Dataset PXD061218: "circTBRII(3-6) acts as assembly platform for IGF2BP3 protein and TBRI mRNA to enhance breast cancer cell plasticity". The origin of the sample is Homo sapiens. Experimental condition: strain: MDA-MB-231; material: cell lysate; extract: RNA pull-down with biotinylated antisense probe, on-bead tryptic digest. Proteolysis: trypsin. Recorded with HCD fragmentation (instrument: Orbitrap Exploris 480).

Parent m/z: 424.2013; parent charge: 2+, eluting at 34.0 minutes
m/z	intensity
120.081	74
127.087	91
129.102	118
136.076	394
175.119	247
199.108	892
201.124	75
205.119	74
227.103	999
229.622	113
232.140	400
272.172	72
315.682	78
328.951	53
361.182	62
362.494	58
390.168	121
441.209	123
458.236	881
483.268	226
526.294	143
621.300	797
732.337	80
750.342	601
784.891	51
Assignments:
175.119 y_1
232.140 y_2
361.182 y_3
458.236 y_4
229.622 y_4²⁺
621.300 y_5
750.342 y_6
227.103 b_2
390.168 b_3
441.209 y_4-NH3
732.337 y_6-H2O
199.108 a_2
136.076 immonium Y
What it could be: {"PEYPEGR": 0.99}
Molecular formula: C37H54N10O13
Monoisotopic mass: 846.3872 Da
Precursor mass error: +1.0 ppm
Bond coverage: 6 of 6
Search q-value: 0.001
Precursor neutral mass: 846.388 Da
Specificity: one end was not made by the enzyme